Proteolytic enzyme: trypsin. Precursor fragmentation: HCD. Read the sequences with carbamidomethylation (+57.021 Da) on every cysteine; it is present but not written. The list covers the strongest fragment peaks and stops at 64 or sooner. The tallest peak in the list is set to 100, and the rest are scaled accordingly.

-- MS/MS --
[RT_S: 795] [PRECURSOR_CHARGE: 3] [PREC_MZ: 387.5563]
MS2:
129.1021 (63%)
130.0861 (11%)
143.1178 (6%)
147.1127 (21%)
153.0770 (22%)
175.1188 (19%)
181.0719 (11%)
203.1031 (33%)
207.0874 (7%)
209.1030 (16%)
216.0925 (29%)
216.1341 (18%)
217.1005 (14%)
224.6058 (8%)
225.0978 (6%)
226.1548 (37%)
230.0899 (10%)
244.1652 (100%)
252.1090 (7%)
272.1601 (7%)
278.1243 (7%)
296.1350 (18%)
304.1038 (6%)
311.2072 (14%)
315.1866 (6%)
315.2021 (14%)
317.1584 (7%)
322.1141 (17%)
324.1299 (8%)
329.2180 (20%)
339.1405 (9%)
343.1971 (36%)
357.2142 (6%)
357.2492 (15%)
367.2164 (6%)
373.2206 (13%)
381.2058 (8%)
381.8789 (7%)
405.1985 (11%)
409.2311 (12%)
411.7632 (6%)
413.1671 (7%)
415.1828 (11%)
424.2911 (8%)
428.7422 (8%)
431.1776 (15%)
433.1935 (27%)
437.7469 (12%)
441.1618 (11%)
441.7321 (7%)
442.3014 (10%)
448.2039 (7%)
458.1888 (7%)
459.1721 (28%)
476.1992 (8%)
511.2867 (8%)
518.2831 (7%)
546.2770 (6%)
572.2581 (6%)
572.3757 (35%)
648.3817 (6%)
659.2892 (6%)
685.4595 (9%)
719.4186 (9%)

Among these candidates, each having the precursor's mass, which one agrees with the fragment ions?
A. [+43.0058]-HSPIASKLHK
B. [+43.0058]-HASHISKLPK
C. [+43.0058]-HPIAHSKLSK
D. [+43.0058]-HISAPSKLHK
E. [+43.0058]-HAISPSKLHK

B, that is, [+43.0058]-HASHISKLPK.

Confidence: 99%
Peak assignments: y1 +K = 147.1127, y2 +P = 244.1652, y3 +L = 357.2492, y5 +SK = 572.3757, y6 +I = 685.4595, y7^2+ +H = 411.7632, b1 +[+43.0058]-H = 181.0719, b2 +A = 252.1090, b3 +S = 339.1405, b4 +H = 476.1992, y1-H2O = 129.1021, y1-NH3 = 130.0861, y2-H2O = 226.1548, b4-H2O = 458.1888, a1 = 153.0770, a4 = 448.2039, prec-NH3^3+ = 381.8789, internal ASH-H2O = 278.1243, internal ASH = 296.1350, internal ISK-H2O = 311.2072, internal ISK = 329.2180, internal ISKL = 442.3014